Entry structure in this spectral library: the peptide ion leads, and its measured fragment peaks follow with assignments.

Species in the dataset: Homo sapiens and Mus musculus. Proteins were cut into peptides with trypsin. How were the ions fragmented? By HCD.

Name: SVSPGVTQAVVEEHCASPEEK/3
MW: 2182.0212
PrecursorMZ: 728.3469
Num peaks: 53
110.071 28 H immonium
128.071 9
129.102 38 y1-H2O
129.202 9
130.086 11 y1-NH3
136.076 10
147.113 25 y1
155.081 27 internal PG
157.097 18 internal GV
159.113 100 a2
173.092 27
175.120 11
185.091 20 internal SP
187.108 74 b2
201.087 20
201.123 11 internal VT
209.102 10
230.113 16 internal TQ
242.112 17 internal SPG
242.150 9
244.167 15
254.150 14 internal PGV
274.140 28 b3
276.154 26 y2
313.188 20
360.314 9
629.280 17 y11++
637.304 100 y18+++
660.317 20 y6
666.317 41 y19+++
710.372 12
714.327 21 y13++
714.838 10
718.351 10
719.337 13
769.839 19 y14-NH3++
778.354 18 y14++
789.360 13 b16-NH3++
828.881 55 y15++
900.401 21 y8
906.917 22 y17++
955.456 43 y18++
955.947 58
998.960 25 y19++
1029.438 12 y9
1035.548 11
1158.465 22 y10
1160.473 10
1257.544 40 y11
1258.531 17
1356.576 19
1427.665 18 y13
2002.627 11
P(correct): 99%